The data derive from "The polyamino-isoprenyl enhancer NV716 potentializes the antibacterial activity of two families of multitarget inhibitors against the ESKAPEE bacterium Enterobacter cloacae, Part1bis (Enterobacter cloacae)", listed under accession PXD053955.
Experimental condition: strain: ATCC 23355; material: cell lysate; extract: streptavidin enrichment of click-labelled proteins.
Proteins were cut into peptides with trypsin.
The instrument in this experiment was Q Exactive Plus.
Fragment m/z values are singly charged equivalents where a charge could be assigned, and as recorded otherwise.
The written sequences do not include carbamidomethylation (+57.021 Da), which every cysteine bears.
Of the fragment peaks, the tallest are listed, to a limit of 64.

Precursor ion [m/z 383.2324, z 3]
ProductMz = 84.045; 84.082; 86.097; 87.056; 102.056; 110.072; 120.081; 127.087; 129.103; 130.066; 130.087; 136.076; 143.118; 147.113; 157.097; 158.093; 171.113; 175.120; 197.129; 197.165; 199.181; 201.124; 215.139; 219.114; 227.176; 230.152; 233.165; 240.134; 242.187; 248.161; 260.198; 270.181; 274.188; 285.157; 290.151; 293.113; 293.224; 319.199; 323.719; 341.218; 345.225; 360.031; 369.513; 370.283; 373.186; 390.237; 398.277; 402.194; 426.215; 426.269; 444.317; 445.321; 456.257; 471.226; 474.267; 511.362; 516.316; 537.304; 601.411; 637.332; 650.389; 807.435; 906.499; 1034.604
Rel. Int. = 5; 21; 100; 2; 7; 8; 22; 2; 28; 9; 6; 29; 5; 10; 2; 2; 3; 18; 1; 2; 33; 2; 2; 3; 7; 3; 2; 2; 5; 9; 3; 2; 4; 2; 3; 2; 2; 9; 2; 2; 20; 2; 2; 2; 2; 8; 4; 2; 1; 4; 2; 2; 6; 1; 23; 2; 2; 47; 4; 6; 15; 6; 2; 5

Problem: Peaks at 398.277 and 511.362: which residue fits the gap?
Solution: The residue matching the gap of 113.085 is leucine or isoleucine (L/I), residue mass 113.084.

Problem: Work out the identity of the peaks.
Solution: L/I immonium at 86.097, Y immonium at 136.076, int(VG-CO) at 129.103, y4 at 474.267, K-NH3 immonium at 84.082, y3 at 345.225, y1 at 175.120, E immonium at 102.056, y4-H2O at 456.257, y7 at 807.435, y5 at 637.332, int(GL-CO) at 143.118, E-H2O immonium at 84.045, y9 at 1034.604, b2 at 242.187, y2 at 274.188, b4 at 398.277, int(GL) at 171.113, int(VGL) at 270.181, y1-NH3 at 158.093, a4 at 370.283, int(VG) at 157.097, int(YE) at 293.113, y8 at 906.499, b5 at 511.362

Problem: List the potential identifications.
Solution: IKVGLYEAVR
Reliability: 0.99
Other contenders: none

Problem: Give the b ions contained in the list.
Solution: b2, b4 and b5.

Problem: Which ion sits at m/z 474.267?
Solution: m/z 474.267 is due to y4, that is, the last 4 residues (EAVR), charge 1+.

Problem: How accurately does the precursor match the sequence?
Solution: The computed m/z is 383.2326; the error is therefore -0.6 ppm.